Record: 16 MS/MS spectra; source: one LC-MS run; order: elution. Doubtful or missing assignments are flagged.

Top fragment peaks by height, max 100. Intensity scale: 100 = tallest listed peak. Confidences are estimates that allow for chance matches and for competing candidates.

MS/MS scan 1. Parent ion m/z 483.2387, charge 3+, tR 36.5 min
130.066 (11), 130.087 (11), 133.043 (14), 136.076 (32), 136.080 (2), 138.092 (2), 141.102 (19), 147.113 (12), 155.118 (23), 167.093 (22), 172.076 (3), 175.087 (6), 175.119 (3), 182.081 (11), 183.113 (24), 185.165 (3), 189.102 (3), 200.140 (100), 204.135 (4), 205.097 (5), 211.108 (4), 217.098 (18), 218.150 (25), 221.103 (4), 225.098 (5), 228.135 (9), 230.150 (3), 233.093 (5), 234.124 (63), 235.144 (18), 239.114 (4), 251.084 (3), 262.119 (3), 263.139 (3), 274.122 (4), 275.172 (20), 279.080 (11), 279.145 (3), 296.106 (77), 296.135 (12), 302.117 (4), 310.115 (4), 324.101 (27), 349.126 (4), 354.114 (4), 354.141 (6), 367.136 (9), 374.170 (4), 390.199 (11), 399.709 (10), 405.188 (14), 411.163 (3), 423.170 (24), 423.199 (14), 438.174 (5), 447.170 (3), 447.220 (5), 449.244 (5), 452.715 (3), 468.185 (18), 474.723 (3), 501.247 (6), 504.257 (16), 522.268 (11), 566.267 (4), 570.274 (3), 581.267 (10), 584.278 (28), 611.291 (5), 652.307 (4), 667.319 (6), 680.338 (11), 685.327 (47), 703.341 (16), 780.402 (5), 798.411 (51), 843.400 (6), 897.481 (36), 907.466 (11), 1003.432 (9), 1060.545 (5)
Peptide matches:
* NIC[Carbamidomethyl]YVITHGD[Carbamidomethyl]AK (about even)
* NIC[Carbamidomethyl]YVITH[Carbamidomethyl]GDAK (less likely)
These differ only in where the modification sits.
Ions assigned (first sequence): a2 = 200.140 | y7 = 798.411 | y6 = 685.327 | y8 = 897.481 | imm. Y = 136.076 | y5 = 584.278 | y2 = 218.150 | internal C[Carbamidomethyl]YV = 423.170 | internal THGD[Carbamidomethyl] = 468.185 | imm. C(cam) = 133.043 | y1 = 147.113 | internal THG = 296.135 | y3 = 390.199 | y1-NH3 = 130.087 | y7(2+) = 399.709 | b2 = 228.135 | internal HGD[Carbamidomethyl] = 367.136 | b8(2+) = 501.247 | y4 = 447.220 | y8(2+) = 449.244 | internal HGD[Carbamidomethyl]A = 438.174 | y7-H2O = 780.402 | y9 = 1060.545 | y5-H2O = 566.267 | b2-NH3 = 211.108

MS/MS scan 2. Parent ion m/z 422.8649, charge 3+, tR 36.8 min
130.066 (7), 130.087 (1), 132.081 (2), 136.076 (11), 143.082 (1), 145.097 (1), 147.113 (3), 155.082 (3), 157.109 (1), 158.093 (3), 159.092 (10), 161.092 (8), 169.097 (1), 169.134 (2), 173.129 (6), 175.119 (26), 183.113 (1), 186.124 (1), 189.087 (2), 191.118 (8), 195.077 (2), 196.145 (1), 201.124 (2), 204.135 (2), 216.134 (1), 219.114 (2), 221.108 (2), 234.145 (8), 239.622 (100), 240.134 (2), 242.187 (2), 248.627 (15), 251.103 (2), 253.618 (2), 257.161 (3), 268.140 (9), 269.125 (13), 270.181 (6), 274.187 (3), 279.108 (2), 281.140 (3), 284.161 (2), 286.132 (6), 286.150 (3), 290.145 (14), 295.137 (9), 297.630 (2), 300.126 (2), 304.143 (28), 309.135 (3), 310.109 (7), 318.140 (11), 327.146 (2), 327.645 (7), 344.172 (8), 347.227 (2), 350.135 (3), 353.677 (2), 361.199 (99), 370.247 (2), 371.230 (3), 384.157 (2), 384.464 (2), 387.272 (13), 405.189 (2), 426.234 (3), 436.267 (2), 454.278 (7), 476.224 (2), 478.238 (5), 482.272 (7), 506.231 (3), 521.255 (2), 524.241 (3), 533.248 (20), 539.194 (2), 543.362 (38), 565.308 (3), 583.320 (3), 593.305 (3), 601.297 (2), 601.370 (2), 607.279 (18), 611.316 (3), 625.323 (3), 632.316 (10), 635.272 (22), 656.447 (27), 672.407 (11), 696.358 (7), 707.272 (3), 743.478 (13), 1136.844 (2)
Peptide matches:
* ERPVEVGDWR with an aluminium ion in place of three protons (+23.958 Da); the site is not settled (highly likely)
Protein: Troponin I, slow skeletal muscle (Tnni1, Q9WUZ5)
Ions assigned: y2 = 361.199 | y1 = 175.119 | b5 = 635.272 | y4 = 533.248 | a5 = 607.279 | b5(2+) = 318.140 | imm. W = 159.092 | y5 = 632.316 | y2-NH3 = 344.172 | internal RPVE = 482.272 | b2 = 310.109 | a4 = 478.238 | b5-H2O(2+) = 309.135 | b4 = 506.231 | y1-NH3 = 158.093 | b3-H2O(2+) = 195.077 | y3 = 476.224 | b4(2+) = 253.618 | y1-H2O = 157.109

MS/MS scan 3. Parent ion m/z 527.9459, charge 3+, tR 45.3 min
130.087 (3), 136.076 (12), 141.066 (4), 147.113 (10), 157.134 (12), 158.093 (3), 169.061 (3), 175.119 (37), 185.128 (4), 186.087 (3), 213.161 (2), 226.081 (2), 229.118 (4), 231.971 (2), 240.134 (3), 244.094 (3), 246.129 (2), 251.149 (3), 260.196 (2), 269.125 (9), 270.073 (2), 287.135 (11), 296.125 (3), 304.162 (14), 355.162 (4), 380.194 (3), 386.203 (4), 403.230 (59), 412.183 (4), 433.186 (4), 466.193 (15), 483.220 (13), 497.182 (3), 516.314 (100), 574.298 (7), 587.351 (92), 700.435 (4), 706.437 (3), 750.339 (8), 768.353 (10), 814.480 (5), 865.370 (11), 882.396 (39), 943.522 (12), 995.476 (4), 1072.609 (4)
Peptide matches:
* ANDD[Dehydrated]LKENIAIVER (about even)
* AND[Dehydrated]DLKENIAIVER (about even)
These differ only in where the modification sits.
Ions assigned (first sequence): y4 = 516.314 | y5 = 587.351 | y3 = 403.230 | b8 = 882.396 | y1 = 175.119 | y2 = 304.162 | internal IA-CO = 157.134 | y8 = 943.522 | y2-NH3 = 287.135 | b8-NH3 = 865.370 | b7 = 768.353 | b7-H2O = 750.339 | y7 = 814.480 | y3-NH3 = 386.203 | internal VE = 229.118 | b9 = 995.476 | internal IA = 185.128 | b8-NH3(2+) = 433.186 | y6 = 700.435 | b2 = 186.087 | internal EN = 244.094 | a2 = 158.093 | b2-NH3 = 169.061 | internal EN-H2O = 226.081 | internal IV = 213.161

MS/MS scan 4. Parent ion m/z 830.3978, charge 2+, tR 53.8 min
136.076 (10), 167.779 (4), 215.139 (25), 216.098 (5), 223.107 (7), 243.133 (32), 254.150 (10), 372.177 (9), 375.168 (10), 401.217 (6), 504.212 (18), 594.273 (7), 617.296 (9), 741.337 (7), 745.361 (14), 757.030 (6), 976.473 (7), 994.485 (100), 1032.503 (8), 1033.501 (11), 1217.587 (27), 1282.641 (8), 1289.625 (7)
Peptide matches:
* LEEAGGATSVQIEMN[Ammonia-loss]K (more likely than not)
Ions assigned: b2 = 243.133 | y12 = 1217.587 | a2 = 215.139 | y4 = 504.212 | y6 = 745.361 | y9 M+1 = 1033.501 | y3 = 375.168 | b3 = 372.177 | y5 = 617.296 | y9 = 1032.503

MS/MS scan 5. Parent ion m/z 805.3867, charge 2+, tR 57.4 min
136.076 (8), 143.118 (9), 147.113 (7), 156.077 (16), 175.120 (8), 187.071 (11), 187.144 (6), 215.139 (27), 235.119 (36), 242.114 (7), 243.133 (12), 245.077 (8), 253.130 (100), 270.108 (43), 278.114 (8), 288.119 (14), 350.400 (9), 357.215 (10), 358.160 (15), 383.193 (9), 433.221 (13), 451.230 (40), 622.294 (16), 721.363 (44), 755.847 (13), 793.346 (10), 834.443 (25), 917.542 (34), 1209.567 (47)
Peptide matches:
* DATLSC[Carbamidomethyl]QIVGNPTPH (almost certain)
Matched intensity: 74% | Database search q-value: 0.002 | Protein: Obscurin (Obscn, A2AAJ9) | Residues whose order the peaks leave open: D1-A2, S5-Q7, G10-N11, P12-T13
Ions assigned: y2 = 253.130 | y11 = 1209.567 | y7 = 721.363 | b3-H2O = 270.108 | y4 = 451.230 | y2-H2O = 235.119 | internal TL = 215.139 | y8 = 834.443 | y6 = 622.294 | y1 = 156.077 | b3 = 288.119 | y4-H2O = 433.221 | b2 = 187.071 | b4-H2O = 383.193 | internal TL-CO = 187.144

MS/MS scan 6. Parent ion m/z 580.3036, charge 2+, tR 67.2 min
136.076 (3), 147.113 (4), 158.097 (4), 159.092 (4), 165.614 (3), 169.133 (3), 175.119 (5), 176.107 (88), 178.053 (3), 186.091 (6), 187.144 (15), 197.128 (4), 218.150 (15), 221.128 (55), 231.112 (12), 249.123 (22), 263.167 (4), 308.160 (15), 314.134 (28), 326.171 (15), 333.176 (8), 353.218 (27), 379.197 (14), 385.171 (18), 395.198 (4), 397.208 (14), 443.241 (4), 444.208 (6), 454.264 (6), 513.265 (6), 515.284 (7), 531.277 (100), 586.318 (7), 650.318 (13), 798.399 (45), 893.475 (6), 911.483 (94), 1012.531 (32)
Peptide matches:
* FTIN[Ammonia-loss]GLPTDAK (more likely than not)
Ions assigned: y5 = 531.277 | y9 = 911.483 | a2 = 221.128 | y8 = 798.399 | y10 = 1012.531 | internal PTD = 314.134 | b2 = 249.123 | internal PTDA = 385.171 | y2 = 218.150 | b2-H2O = 231.112 | y3 = 333.176 | y9-H2O = 893.475 | y5-H2O = 513.265 | y1 = 147.113

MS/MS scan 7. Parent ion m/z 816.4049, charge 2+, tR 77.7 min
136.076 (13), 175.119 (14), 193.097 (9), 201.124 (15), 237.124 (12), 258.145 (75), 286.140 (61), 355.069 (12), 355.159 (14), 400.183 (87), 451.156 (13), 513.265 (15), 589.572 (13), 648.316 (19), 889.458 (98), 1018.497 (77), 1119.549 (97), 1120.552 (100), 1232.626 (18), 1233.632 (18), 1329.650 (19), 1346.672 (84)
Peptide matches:
* [Carbamidomethyl]-VENLTEGAIYYFR (about even)
* VE[Carbamidomethyl]NLTEGAIYYFR (less likely)
These differ only in where the modification sits.
Ions assigned (first sequence): y9 M+1 = 1120.552 | y7 = 889.458 | y9 = 1119.549 | b3 = 400.183 | y11 = 1346.672 | y8 = 1018.497 | a2 = 258.145 | b2 = 286.140 | y4 = 648.316 | y11-NH3 = 1329.650 | y10 M+1 = 1233.632 | y10 = 1232.626 | b4 = 513.265 | y1 = 175.119 | imm. Y = 136.076

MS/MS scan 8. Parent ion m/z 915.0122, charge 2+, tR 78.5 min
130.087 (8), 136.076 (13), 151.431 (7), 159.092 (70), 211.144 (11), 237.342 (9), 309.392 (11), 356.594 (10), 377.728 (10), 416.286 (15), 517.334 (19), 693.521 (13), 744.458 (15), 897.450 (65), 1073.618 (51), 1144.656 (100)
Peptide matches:
* LAWTNVATEVQVTK[Formyl]LK (about even)
Ions assigned: y10 = 1144.656 | imm. W = 159.092 | y9 = 1073.618 | y4 = 517.334 | y3 = 416.286 | y6 = 744.458 | y1-NH3 = 130.087

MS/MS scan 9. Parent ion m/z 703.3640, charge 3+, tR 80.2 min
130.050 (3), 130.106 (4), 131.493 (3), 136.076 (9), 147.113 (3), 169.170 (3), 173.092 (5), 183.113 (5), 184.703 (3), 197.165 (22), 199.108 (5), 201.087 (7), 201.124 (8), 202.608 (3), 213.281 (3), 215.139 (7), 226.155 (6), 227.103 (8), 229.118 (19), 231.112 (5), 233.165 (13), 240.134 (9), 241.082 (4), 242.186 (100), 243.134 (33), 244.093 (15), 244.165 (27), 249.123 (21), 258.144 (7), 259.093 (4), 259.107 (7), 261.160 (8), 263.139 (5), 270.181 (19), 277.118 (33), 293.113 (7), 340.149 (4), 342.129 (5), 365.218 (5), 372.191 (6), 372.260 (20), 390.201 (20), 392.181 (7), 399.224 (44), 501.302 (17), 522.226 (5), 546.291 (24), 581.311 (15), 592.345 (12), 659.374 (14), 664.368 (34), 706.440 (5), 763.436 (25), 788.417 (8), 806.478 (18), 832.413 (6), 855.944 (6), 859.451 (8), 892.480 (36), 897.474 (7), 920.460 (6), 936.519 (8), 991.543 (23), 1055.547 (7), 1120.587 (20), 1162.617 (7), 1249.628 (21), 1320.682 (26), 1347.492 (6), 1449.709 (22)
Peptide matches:
* [Carbamidomethyl]-VIEFLEAEEVEVYEKPK (more likely than not)
Ions assigned: a2 = 242.186 | b3 = 399.224 | y7 = 892.480 | y5 = 664.368 | internal IE = 243.134 | internal EF = 277.118 | y2 = 244.165 | y6 = 763.436 | b4 = 546.291 | y8 = 991.543 | y12 = 1449.709 | internal EF-CO = 249.123 | y10 = 1249.628 | internal IEF = 390.201 | y3 = 372.260 | y9 = 1120.587 | internal EV = 229.118 | b2 = 270.181 | y4 = 501.302 | b5 = 659.374 | internal FL-CO = 233.165 | imm. Y = 136.076 | internal EK-H2O = 240.134 | internal FL = 261.160 | b7 = 859.451 | internal EV-CO = 201.124 | b6 = 788.417 | internal IE-CO = 215.139 | internal YE = 293.113 | internal EK = 258.144 | internal EA = 201.087 | internal EF-H2O = 259.107 | internal EVY = 392.181 | y2-H2O = 226.155 | internal IEF-H2O = 372.191 | internal VY = 263.139 | internal EA-CO = 173.092 | internal EE-H2O = 241.082 | internal EE = 259.093 | y1 = 147.113

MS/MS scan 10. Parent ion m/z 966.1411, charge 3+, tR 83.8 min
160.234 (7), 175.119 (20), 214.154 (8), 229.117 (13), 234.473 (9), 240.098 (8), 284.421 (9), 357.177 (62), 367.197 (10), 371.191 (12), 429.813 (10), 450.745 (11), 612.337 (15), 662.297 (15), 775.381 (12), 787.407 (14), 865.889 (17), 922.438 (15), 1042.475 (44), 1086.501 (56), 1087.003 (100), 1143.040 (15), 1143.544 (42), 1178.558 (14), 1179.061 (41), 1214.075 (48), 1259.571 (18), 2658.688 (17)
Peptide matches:
* VEQIAAIAQELNELDYH[Carbamidomethyl]DAVNVNDR (less likely)
Ions assigned: y18(2+) M+1 = 1087.003 | b3 = 357.177 | y18(2+) = 1086.501 | y21(2+) = 1214.075 | y17-NH3(2+) = 1042.475 | y1 = 175.119 | y10 = 1259.571 | y14(2+) = 865.889 | y19(2+) = 1143.040 | y15(2+) = 922.438 | b6 = 612.337 | y20(2+) = 1178.558 | y7 = 787.407 | b2 = 229.117 | internal EQI = 371.191

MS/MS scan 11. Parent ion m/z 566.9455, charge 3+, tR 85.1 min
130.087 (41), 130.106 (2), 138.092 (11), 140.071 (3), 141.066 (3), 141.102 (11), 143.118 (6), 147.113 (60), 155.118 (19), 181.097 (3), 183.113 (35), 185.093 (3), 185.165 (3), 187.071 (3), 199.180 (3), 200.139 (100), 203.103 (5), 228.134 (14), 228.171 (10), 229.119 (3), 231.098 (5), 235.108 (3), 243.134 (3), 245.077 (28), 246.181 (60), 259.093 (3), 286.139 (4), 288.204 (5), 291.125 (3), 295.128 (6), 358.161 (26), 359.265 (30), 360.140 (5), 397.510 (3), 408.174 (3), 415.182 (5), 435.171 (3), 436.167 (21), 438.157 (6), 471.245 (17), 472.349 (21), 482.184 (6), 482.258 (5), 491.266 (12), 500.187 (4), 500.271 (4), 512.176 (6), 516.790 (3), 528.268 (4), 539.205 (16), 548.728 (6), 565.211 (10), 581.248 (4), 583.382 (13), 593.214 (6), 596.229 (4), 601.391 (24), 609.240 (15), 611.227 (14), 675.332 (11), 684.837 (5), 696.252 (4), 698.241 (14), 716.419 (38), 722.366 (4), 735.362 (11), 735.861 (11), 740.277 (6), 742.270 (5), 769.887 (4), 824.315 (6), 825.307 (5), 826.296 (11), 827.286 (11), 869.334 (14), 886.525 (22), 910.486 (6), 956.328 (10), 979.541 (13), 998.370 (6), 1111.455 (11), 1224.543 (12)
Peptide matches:
* NLTEEMAGLDEIIVK and an aluminium ion in place of three protons (+23.958 Da), position not fixed by the fragments (highly likely)
Protein: Myosin-7 (Myh7, Q91Z83)
Ions assigned: a2 = 200.139 | y1 = 147.113 | y2 = 246.181 | y1-NH3 = 130.087 | y6 = 716.419 | y3 = 359.265 | internal DE = 245.077 | internal LDE = 358.161 | y5 = 601.391 | y8 = 886.525 | y4 = 472.349 | internal LDEI = 471.245 | b2 = 228.134 | b5 = 611.227 | y5-H2O = 583.382 | y2-H2O = 228.171 | b5-H2O = 593.214 | b4 = 482.184 | b6 = 742.270 | internal GLDE = 415.182 | internal GLD = 286.139 | internal LD = 229.119 | internal EI = 243.134

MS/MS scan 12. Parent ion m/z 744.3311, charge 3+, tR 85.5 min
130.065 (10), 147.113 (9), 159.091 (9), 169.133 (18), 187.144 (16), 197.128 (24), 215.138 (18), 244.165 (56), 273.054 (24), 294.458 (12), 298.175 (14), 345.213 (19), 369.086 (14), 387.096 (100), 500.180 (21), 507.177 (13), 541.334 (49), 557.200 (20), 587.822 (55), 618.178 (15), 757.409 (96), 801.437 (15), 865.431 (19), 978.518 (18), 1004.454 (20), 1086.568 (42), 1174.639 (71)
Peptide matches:
* C[Pyro-carbamidomethyl]ENLGGESEWSEISEPVTPK (more likely than not)
Ions assigned: b3 = 387.096 | y7 = 757.409 | y2 = 244.165 | y5 = 541.334 | y10 = 1086.568 | b2 = 273.054 | internal PV = 197.128 | b4 = 500.180 | b5 = 557.200 | y3 = 345.213 | internal PV-CO = 169.133 | b3-H2O = 369.086 | internal PVT = 298.175 | imm. W = 159.091 | y1 = 147.113

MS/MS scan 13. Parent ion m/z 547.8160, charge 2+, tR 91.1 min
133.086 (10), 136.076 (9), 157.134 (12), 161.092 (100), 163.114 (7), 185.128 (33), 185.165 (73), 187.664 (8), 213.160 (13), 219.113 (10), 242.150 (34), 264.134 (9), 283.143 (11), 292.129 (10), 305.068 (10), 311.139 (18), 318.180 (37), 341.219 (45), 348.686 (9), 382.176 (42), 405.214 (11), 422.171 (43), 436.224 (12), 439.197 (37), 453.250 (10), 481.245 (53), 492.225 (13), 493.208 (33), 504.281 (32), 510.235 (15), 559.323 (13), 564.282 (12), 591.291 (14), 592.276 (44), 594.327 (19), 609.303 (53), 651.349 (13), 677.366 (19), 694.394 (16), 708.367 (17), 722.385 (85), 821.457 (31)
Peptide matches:
* VIQYFAVIAA (almost certain)
Matched intensity: 56% | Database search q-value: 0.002 | Protein: Myosin-7 (Myh7, Q91Z83) | Residues whose order the peaks leave open: V1-I2
Ions assigned: y2 = 161.092 | b6 = 722.385 | a2 = 185.165 | internal YFAV = 481.245 | b3 = 341.219 | internal YFA = 382.176 | internal QYF = 439.197 | internal FAV = 318.180 | b4 = 504.281 | b7 = 821.457 | a6 = 694.394 | internal QYFA = 510.235 | b2 = 213.160 | b5 = 651.349 | internal IQY = 405.214 | imm. Y = 136.076

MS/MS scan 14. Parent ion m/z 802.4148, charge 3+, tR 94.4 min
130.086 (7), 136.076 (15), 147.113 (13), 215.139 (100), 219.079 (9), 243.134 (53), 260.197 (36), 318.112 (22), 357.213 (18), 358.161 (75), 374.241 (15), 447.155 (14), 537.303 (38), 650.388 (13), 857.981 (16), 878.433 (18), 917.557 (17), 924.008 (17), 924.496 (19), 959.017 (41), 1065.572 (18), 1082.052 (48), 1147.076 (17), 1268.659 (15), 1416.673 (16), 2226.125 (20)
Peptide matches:
* IEDMAMLTFLH[Carbamidomethyl]EPAVLYNLK (about even)
* IEDMAMLTFLHE[Carbamidomethyl]PAVLYNLK (less likely)
These differ only in where the modification sits.
Ions assigned (first sequence): a2 = 215.139 | b3 = 358.161 | b2 = 243.134 | y18(2+) = 1082.052 | y16(2+) = 959.017 | y4 = 537.303 | y2 = 260.197 | internal DMA = 318.112 | b15(2+) = 878.433 | y3-NH3 = 357.213 | y14(2+) = 857.981 | y3 = 374.241 | imm. Y = 136.076 | internal EDMA = 447.155 | y1 = 147.113 | y5 = 650.388 | y1-NH3 = 130.086

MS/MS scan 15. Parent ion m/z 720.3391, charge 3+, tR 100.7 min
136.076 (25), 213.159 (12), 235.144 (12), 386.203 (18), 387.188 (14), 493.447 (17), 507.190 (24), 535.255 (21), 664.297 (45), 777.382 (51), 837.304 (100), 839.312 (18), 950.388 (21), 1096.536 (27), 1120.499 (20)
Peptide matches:
* PMYDGGTDIIGYVLEMQEK (highly likely)
Matched intensity: 89% | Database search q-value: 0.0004 | Protein: Titin (Ttn, A2ASS6) | Residues whose order the peaks leave open: P1-D4, G5-D8, Y12-V13, M16-K19
Ions assigned: b8 = 837.304 | y6 = 777.382 | y5 = 664.297 | y9 = 1096.536 | imm. Y = 136.076 | b4 = 507.190 | y4 = 535.255 | b9 = 950.388 | b11 = 1120.499 | y3-H2O = 386.203 | y3-NH3 = 387.188 | internal VL = 213.159

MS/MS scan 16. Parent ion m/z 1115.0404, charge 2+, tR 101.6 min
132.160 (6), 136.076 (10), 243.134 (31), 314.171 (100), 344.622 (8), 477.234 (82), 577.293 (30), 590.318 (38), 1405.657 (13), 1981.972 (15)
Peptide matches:
* [Formyl]-TLAYLFSGAQTAEAEASSGGAAK (about even)
Ions assigned: b3 = 314.171 | b4 = 477.234 | b5 = 590.318 | b2 = 243.134 | y7 = 577.293 | y16 = 1405.657 | imm. Y = 136.076

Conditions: In terms of species, the sample is from Mus musculus. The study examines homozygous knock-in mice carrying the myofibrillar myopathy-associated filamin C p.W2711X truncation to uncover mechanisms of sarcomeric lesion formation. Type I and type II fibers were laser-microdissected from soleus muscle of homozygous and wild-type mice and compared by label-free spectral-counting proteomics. Recorded for this sample: material: soleus muscle fiber sarcoplasm, laser-microdissected; extract: tryptic digest. enzyme=trypsin. Measurements were performed with Q Exactive as the instrument.